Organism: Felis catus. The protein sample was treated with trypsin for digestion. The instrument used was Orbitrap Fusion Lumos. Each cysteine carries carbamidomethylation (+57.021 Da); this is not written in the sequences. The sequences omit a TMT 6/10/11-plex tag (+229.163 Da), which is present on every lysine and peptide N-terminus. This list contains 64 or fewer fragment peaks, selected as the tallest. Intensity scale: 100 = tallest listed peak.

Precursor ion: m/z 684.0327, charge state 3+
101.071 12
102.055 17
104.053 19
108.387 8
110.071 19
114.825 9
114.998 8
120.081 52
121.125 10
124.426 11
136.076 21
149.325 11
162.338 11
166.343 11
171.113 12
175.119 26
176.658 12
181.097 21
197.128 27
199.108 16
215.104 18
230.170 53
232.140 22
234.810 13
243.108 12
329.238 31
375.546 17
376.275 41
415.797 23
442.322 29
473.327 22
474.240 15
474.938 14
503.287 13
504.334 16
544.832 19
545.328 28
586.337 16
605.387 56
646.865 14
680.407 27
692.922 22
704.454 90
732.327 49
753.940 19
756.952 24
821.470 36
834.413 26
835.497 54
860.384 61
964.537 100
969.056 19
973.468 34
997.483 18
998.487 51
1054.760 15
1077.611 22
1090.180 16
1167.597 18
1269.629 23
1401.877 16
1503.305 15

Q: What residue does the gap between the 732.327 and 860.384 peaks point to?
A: The step is 128.057; glutamine (Q) has residue mass 128.059 and matches it.

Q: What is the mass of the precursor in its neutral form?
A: The neutral mass is 2049.076 Da, from (m/z − 1.00728) × 3.

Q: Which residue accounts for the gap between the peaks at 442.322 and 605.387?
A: Peak-to-peak difference 163.065; matches tyrosine (Y), residue mass 163.063.

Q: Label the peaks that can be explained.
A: imm(Q) at 101.071; imm(E) at 102.055; imm(M) at 104.053; imm(Y) at 136.076; y1 at 175.119; y3²⁺ at 181.097; tag ion at 230.170; y2 at 232.140; internal QN at 243.108; b1 at 329.238; b2 at 442.322; b3 at 605.387; b4 at 704.454; y6 at 732.327; b5 at 835.497; y7 at 860.384; b6 at 964.537; y8 at 973.468

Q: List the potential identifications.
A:
  VLYVMELLQNQEEGR, probability 0.99

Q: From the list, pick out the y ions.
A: y1, y2, y3, y6, y7 and y8.

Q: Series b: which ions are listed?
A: b1, b2, b3, b4, b5 and b6.